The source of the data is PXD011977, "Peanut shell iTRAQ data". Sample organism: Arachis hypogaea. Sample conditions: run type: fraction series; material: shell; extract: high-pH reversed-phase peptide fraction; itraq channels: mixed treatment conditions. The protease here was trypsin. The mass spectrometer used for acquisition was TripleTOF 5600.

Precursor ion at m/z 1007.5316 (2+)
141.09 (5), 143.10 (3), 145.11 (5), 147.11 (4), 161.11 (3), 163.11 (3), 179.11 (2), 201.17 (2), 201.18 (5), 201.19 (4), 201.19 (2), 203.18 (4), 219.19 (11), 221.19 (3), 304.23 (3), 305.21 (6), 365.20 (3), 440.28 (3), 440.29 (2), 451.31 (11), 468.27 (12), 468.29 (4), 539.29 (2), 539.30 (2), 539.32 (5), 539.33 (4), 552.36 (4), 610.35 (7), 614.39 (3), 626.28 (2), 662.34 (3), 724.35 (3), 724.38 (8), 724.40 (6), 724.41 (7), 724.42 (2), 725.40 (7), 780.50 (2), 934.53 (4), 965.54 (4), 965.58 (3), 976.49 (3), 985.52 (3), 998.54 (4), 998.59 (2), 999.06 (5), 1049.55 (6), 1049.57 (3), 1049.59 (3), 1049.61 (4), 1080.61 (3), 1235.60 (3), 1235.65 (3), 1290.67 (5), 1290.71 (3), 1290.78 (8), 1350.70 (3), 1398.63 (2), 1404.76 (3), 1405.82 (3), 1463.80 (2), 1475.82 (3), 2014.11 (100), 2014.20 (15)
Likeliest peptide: (+304.21)-YAANPLDADNLTK(+304.21) [0.99]
Mods: an iTRAQ 8-plex tag on the N-terminus and an iTRAQ 8-plex tag on K13
Error: -25.1 ppm
Bond coverage: 9 of 12
Precursor neutral mass: 2013.049 Da
Interpreted peaks:
141.09 5 unassigned
143.10 3 unassigned
145.11 5 unassigned
147.11 4 unassigned
161.11 3 unassigned
163.11 3 unassigned
179.11 2 unassigned
201.17 2 unassigned
201.18 5 unassigned
201.19 4 unassigned
201.19 2 unassigned
203.18 4 unassigned
219.19 11 unassigned
221.19 3 unassigned
304.23 3 unassigned
305.21 6 tag ion
365.20 3 unassigned
440.28 3 a1
440.29 2 unassigned
451.31 11 y1
468.27 12 b1
468.29 4 unassigned
539.29 2 unassigned
539.30 2 unassigned
539.32 5 b2
539.33 4 unassigned
552.36 4 y2
610.35 7 b3
614.39 3 unassigned
626.28 2 unassigned
662.34 3 unassigned
724.35 3 unassigned
724.38 8 unassigned
724.40 6 b4
724.41 7 unassigned
724.42 2 unassigned
725.40 7 unassigned
780.50 2 unassigned
934.53 4 b6
965.54 4 unassigned
965.58 3 unassigned
976.49 3 unassigned
985.52 3 unassigned
998.54 4 parent-H2O²⁺
998.59 2 unassigned
999.06 5 parent-NH3²⁺
1049.55 6 b7
1049.57 3 unassigned
1049.59 3 unassigned
1049.61 4 unassigned
1080.61 3 unassigned
1235.60 3 b9
1235.65 3 unassigned
1290.67 5 unassigned
1290.71 3 y9
1290.78 8 unassigned
1350.70 3 unassigned
1398.63 2 unassigned
1404.76 3 y10
1405.82 3 unassigned
1463.80 2 unassigned
1475.82 3 y11
2014.11 100 unassigned
2014.20 15 unassigned